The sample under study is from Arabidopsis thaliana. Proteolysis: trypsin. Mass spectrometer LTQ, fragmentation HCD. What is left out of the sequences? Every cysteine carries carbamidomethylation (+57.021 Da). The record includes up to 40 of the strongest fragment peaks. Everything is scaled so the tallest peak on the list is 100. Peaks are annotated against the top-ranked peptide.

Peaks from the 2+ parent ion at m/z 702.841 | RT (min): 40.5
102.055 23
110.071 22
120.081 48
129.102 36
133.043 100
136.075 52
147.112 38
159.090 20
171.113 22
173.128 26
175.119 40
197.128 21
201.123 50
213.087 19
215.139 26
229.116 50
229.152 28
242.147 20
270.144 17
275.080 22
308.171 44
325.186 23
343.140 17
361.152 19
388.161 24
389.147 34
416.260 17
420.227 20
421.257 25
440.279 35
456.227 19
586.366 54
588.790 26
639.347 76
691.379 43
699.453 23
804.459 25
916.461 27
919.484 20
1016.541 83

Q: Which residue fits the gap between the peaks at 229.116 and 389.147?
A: The spacing of 160.031 matches cysteine (C) with carbamidomethylation, whose residue mass is 160.031.

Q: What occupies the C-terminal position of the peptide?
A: K, that is, lysine.

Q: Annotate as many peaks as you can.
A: y1 +K (147.112); y3 +CI (420.227); y6 +GTL (691.379); y7 +L (804.459); y8 +D (919.484); y9 +P (1016.541); y10^2+ +C (588.790); b2 +LD (229.116); b3 +C (389.147); y1-H2O (129.102); a2 (201.123); a3 (361.152); immonium C(cam) (133.043)

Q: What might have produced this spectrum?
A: LDCPDLGTLCIK
Confidence: 0.90

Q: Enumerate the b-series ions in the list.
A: b2 and b3.

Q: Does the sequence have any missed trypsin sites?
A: None.

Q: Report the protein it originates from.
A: AAA+ ATPase domain-containing protein (At4g02480, A0A178UYB6), residues 862 to 873 (shared; other genes: 2).

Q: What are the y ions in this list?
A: y1, y3, y6, y7, y8, y9 and y10.